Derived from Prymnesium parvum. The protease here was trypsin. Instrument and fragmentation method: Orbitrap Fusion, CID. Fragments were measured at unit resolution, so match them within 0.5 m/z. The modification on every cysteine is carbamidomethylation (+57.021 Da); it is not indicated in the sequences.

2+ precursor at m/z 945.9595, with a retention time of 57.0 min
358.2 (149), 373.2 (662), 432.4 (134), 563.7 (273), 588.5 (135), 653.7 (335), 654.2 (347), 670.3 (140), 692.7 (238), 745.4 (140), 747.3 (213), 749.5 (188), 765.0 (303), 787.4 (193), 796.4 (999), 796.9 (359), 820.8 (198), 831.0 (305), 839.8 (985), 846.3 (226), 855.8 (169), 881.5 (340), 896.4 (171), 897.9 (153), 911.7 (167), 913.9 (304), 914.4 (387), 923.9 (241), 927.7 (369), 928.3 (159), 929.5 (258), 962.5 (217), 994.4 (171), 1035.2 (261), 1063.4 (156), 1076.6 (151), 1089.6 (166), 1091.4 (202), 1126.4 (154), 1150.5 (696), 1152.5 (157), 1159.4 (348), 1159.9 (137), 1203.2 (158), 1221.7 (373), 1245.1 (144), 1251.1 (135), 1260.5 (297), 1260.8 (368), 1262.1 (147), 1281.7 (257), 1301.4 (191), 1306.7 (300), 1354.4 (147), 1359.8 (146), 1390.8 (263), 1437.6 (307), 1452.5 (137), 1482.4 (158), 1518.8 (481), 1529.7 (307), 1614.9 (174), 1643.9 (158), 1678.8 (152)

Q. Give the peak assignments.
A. y3 at 373.2, y5 at 588.5, b7 at 670.3, y15(2+) at 796.4, y16(2+) at 839.8, b10 at 929.5, y8 at 962.5, y9 at 1063.4, y10 at 1150.5, y11 at 1221.7, b14 at 1390.8, y13 at 1437.6, b15 at 1518.8, y16 at 1678.8

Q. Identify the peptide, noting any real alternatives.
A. LVSPGSEASTTCLSQPTR 0.99

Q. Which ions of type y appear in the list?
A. y3, y5, y8, y9, y10, y11, y13, y15 and y16.

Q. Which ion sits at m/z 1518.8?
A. m/z 1518.8 is labelled b15, which refers to the first 15 residues (LVSPGSEASTTCLSQ), charge 1+.